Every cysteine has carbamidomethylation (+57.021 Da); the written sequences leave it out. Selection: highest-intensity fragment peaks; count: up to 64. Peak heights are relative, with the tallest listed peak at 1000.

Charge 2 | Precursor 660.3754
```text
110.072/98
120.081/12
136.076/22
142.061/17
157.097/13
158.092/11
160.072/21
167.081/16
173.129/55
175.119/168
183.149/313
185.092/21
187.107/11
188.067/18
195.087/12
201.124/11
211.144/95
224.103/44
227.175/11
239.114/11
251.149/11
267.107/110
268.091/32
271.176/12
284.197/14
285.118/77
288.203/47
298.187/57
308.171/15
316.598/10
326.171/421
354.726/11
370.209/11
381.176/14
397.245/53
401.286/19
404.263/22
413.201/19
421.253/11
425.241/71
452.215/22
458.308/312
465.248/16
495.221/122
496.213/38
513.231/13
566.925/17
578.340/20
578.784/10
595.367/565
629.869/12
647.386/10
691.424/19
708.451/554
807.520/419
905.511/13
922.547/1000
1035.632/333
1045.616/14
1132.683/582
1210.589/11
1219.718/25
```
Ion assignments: 175.119 (y1 +R); 288.203 (y2 +I); 401.286 (y3 +L); 458.308 (y4 +G); 595.367 (y5 +H); 708.451 (y6 +L); 354.726 (y6 2+); 807.520 (y7 +V); 404.263 (y7 2+); 922.547 (y8 +D); 1035.632 (y9 +I); 1132.683 (y10 +P); 1219.718 (y11 +S); 188.067 (b2 +(+43.01)-GS); 285.118 (b3 +P); 513.231 (b5 +ID); 158.092 (y1-NH3); 271.176 (y2-NH3); 578.340 (y5-NH3); 691.424 (y6-NH3); 905.511 (y8-NH3); 267.107 (b3-H2O); 495.221 (b5-H2O); 160.072 (a2); 157.097 (int(SP-CO)); 167.081 (int(SP-H2O)); 183.149 (int(PI-CO)); 185.092 (int(SP)); 195.087 (int(HG)); 211.144 (int(PI)); 227.175 (int(LI)); 251.149 (int(LH)); 284.197 (int(GLI)); 308.171 (int(LHG)); 326.171 (int(PID)); 413.201 (int(SPID)); 421.253 (int(LHGL)); 425.241 (int(PIDV)); 465.248 (int(DVLH)); 110.072 (immonium H)
Best candidate: (+43.01)-GSPIDVLHGLIR - medium, 75%
Neutral mass: 1318.736 Da

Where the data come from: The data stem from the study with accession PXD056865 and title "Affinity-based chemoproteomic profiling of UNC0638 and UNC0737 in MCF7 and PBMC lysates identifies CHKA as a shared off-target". Sample from Homo sapiens. The sample: strain: MCF7; material: whole cell lysate; extract: affinity pull-down on immobilised UNC0965 (biotinylated UNC0638). The peptides come from proteins digested with trypsin. These spectra were measured on Q Exactive. The peak lists were processed by MaxQuant, which moves fragments of known charge to their 1+ m/z.